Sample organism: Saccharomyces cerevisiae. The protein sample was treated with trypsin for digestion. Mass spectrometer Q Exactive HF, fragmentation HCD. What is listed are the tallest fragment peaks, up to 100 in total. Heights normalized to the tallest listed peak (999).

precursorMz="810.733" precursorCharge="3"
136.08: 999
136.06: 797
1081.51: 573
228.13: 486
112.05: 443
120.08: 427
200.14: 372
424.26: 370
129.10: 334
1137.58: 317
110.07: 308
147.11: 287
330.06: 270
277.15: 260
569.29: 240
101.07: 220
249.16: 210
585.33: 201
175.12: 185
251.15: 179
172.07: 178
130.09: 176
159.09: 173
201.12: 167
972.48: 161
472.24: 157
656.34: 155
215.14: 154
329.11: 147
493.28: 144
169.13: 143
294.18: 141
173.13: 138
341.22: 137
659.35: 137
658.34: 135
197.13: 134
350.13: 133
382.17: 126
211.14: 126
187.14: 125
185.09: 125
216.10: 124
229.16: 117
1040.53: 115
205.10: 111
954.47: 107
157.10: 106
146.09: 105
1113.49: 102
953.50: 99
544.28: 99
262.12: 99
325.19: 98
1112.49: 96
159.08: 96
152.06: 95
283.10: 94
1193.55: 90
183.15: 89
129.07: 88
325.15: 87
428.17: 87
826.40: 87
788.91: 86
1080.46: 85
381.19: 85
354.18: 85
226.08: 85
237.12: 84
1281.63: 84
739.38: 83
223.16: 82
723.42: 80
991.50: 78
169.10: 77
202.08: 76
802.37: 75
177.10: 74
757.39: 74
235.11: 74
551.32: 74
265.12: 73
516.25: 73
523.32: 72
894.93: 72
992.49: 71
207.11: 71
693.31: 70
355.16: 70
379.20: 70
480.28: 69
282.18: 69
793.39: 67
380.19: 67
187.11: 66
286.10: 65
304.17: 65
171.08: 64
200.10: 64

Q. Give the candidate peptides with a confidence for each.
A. HLELYTSQYGTPSTETAASVFK
P(correct): 0.99

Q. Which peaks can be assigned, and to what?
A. Q immonium = 101.07; H immonium = 110.07; F immonium = 120.08; y1-H2O = 129.10; y1-NH3 = 130.09; Y immonium = 136.08; y1 = 147.11; y3^2 = 197.13; a2 = 223.16; b2 = 251.15; y2-NH3 = 277.15; y2 = 294.18; b6^2 = 379.20; b3 = 380.19; y4 = 480.28; b4 = 493.28; y5 = 551.32; y11^2 = 569.29; b5 = 656.34; b6-H2O = 739.38; b6 = 757.39; y9 = 953.50; b8-H2O = 954.47; b8 = 972.48; y10 = 1040.53; y11 = 1137.58

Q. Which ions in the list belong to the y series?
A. y1, y2, y3, y4, y5, y9, y10 and y11.

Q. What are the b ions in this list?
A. b2, b3, b4, b5, b6 and b8.

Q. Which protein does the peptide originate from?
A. Proteasome subunit beta type-1 (PRE3, P38624), residues 81 to 102.

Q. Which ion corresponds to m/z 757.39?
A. The peak at m/z 757.39 belongs to b6, i.e. the first 6 residues (HLELYT), charge 1+.